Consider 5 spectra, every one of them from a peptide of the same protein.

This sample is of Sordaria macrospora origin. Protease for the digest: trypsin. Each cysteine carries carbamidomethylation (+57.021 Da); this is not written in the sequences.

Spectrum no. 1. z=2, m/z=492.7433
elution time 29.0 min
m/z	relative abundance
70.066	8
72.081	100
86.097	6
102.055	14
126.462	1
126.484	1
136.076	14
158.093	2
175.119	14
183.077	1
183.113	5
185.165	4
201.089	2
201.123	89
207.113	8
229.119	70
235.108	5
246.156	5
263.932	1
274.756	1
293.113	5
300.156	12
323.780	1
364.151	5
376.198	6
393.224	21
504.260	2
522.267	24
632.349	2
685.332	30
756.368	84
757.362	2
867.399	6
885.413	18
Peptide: VEAYEFAR
Est. probability: 99%
Assignments: {"y1": 175.119, "y2": 246.156, "y3": 393.224, "y4": 522.267, "y5": 685.332, "y6": 756.368, "y7": 885.413, "b2": 229.119, "b3": 300.156, "y1-NH3": 158.093, "y3-NH3": 376.198, "y4-H2O": 504.260, "y7-H2O": 867.399, "a2": 201.123, "internal EA-H2O": 183.077, "internal EA": 201.089, "internal AY-CO": 207.113, "internal AY": 235.108, "internal YE": 293.113, "internal EAY": 364.151, "imm. V": 72.081, "imm. E": 102.055, "imm. Y": 136.076}

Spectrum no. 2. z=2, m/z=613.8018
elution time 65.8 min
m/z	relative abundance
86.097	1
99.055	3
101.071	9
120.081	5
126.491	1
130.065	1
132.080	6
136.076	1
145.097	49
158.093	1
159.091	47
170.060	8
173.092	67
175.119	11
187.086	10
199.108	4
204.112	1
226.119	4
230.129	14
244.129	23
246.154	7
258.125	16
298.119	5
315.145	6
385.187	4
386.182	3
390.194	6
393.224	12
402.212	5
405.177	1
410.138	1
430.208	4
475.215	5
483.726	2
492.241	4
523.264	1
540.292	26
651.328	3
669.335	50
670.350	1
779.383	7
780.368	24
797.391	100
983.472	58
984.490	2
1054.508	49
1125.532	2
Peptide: TAAWQEFFAR
Est. probability: 99%
Assignments: {"y1": 175.119, "y2": 246.154, "y3": 393.224, "y4": 540.292, "y5": 669.335, "y6": 797.391, "y7": 983.472, "y7^2": 492.241, "y8": 1054.508, "b2": 173.092, "b3": 244.129, "b4": 430.208, "y1-NH3": 158.093, "y4-NH3": 523.264, "y5-H2O": 651.328, "y6-H2O": 779.383, "y6-NH3": 780.368, "y6-H2O^2": 390.194, "y7-NH3^2": 483.726, "b3-H2O": 226.119, "a2": 145.097, "a4": 402.212, "internal AW-CO": 230.129, "internal AW": 258.125, "internal WQ": 315.145, "internal AWQ": 386.182, "internal QEF": 405.177, "imm. Q": 101.071, "imm. F": 120.081, "imm. W": 159.091}

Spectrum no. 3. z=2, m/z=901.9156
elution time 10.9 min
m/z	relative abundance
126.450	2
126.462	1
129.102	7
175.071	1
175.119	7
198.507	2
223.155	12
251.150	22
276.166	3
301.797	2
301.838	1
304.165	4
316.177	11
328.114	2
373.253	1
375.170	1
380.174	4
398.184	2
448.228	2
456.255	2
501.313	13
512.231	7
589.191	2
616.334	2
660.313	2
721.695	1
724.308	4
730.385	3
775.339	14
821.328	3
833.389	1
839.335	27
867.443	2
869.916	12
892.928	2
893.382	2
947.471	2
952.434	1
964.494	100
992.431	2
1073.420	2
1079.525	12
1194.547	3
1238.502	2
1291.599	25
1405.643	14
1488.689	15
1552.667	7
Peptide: HLM[Oxidation]NPDDPHNDQVVR
Est. probability: 99%
Assignments: {"y1": 175.119, "y3": 373.253, "y4": 501.313, "y5": 616.334, "y6": 730.385, "y7": 867.443, "y8": 964.494, "y9": 1079.525, "y10": 1194.547, "y11": 1291.599, "y12": 1405.643, "y13": 1552.667, "y14^2": 833.389, "b2": 251.150, "b3": 398.184, "b4": 512.231, "b6": 724.308, "b7": 839.335, "y8-NH3": 947.471, "y13-CH4SO": 1488.689, "b3-H2O": 380.174, "b4-CH4SO": 448.228, "b6-CH4SO": 660.313, "b7-CH4SO": 775.339, "b7-H2O": 821.328, "a2": 223.155, "p-CH4SO^2": 869.916, "internal PDD": 328.114, "internal LM[Oxidation]N": 375.170}

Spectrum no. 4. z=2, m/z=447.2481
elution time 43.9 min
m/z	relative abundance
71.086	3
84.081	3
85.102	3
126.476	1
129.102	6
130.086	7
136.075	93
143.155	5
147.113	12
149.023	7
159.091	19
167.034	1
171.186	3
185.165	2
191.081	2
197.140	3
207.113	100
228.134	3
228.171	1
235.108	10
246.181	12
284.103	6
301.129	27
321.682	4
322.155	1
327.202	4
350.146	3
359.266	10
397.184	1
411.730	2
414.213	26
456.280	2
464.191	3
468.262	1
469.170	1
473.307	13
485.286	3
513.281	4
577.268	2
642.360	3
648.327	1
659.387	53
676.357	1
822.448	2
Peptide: AYWNLVK
Est. probability: 99%
Assignments: {"y1": 147.113, "y2": 246.181, "y3": 359.266, "y4": 473.307, "y5": 659.387, "y6": 822.448, "y6^2": 411.730, "b2": 235.108, "y1-H2O": 129.102, "y1-NH3": 130.086, "y2-H2O": 228.171, "y4-NH3": 456.280, "y5-NH3": 642.360, "y5-NH3^2": 321.682, "a2": 207.113, "internal NL": 228.134, "internal WN": 301.129, "internal NLV": 327.202, "internal WNL": 414.213, "internal YWN": 464.191, "internal WNLV": 513.281, "imm. K-NH3": 84.081, "imm. Y": 136.075, "imm. W": 159.091}

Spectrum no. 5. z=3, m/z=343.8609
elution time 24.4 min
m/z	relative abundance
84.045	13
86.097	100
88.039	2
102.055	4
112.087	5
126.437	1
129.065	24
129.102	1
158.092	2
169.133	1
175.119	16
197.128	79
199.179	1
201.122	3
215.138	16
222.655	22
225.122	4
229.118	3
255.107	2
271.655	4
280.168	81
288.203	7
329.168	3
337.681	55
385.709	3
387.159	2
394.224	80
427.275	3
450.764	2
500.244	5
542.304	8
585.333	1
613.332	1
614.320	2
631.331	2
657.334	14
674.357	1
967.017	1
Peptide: EILDDRLR
Est. probability: 99%
Assignments: {"y1": 175.119, "y2": 288.203, "y3^2": 222.655, "y4^2": 280.168, "y5": 674.357, "y5^2": 337.681, "y6^2": 394.224, "y7^2": 450.764, "y1-NH3": 158.092, "y3-NH3": 427.275, "y4-NH3": 542.304, "y4-NH3^2": 271.655, "y5-NH3": 657.334, "y5-NH3^2": 329.168, "y6-NH3^2": 385.709, "b2-H2O": 225.122, "a1": 102.055, "a2": 215.138, "internal LD-CO": 201.122, "internal LD": 229.118, "internal DDR": 387.159, "internal LDDR": 500.244, "imm. E-H2O": 84.045, "imm. L/I": 86.097, "imm. D": 88.039, "imm. R-NH3": 112.087}

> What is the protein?
Importin N-terminal domain-containing protein (SMACR_04965, A0A8S8ZZS3).

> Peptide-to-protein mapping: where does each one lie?
TAAWQEFFAR (230-239), AYWNLVK (345-351), HLMNPDDPHNDQVVR (590-604), EILDDRLR (794-801), VEAYEFAR (1061-1068).

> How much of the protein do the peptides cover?
48/1107 residues (4%).